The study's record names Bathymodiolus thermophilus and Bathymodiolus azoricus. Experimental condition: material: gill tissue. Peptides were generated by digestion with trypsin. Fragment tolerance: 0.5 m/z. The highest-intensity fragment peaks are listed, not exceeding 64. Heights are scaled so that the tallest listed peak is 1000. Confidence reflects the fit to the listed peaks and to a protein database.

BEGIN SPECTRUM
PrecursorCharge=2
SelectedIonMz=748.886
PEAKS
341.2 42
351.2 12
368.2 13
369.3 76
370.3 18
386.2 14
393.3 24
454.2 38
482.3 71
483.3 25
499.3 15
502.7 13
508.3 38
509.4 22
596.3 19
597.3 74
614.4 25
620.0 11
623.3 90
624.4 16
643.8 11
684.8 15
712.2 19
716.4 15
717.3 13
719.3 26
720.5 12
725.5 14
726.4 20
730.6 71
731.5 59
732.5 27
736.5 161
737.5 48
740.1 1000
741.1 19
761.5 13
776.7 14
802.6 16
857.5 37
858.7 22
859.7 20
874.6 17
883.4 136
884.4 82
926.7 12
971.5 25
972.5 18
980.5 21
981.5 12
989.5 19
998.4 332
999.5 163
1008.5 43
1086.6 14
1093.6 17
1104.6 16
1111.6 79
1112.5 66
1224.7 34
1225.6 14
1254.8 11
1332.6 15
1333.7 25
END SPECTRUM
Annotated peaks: {"y3": 393.3, "y4": 508.3, "y5": 623.3, "y6": 736.5, "y7": 883.4, "y8": 998.4, "y9": 1111.6, "y10": 1224.7, "b6": 614.4, "b9": 989.5, "y6-NH3": 719.3, "y8-H2O": 980.5, "b4-NH3": 369.3, "b5-NH3": 482.3, "b6-NH3": 597.3, "b8-NH3": 857.5, "b9-H2O": 971.5, "b12-NH3": 1333.7, "prec-H2O(2+)": 740.1, "b4-NH3+i": 370.3, "b5-NH3+i": 483.3, "y5+i": 624.4, "y6-NH3+i": 720.5, "y6+i": 737.5, "b8-NH3+i": 858.7, "y7+i": 884.4, "y8+i": 999.5, "y9+i": 1112.5, "y10+i": 1225.6}
Putative peptide: QGSLLDFIDDFVK
How sure: very strong
Modified residues: none | Monoisotopic mass: 1495.7559 Da | Matched intensity: 79% | Measured neutral mass: 1495.757 Da